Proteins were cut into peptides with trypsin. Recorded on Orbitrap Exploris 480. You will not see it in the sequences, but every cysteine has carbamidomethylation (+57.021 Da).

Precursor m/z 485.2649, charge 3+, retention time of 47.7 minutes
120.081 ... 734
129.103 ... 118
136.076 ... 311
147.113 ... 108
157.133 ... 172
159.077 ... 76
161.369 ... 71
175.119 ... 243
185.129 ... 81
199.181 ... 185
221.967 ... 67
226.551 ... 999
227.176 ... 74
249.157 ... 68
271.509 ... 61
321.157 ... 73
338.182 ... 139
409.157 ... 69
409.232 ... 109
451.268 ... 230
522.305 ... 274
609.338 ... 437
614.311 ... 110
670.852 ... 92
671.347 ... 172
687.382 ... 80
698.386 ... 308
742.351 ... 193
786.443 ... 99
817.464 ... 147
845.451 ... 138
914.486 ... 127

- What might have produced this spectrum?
  IIREEGFSALYR
Posterior probability: 99%

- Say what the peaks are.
    120.081 imm(F)
  136.076 imm(Y)
  157.133 AL-CO internal
  159.077 SA internal
  175.119 y1+
  185.129 AL internal
  199.181 a2+
  227.176 b2+
  321.157 y2-NH3+
  338.182 y2+
  451.268 y3+
  522.305 y4+
  609.338 y5+
  614.311 y10++
  670.852 y11++
  698.386 b6+
  817.464 a7+
  845.451 b7+

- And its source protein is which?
  Mitochondrial carrier (FOMPIDRAFT_1059226, S8ECT7, Fomitopsis schrenkii), residues 166 to 177.

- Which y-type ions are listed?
  y1, y2, y3, y4, y5, y10 and y11.

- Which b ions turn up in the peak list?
  b2, b6 and b7.

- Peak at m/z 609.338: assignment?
  That peak, m/z 609.338, is y5+: the last 5 residues (SALYR), charge 1+.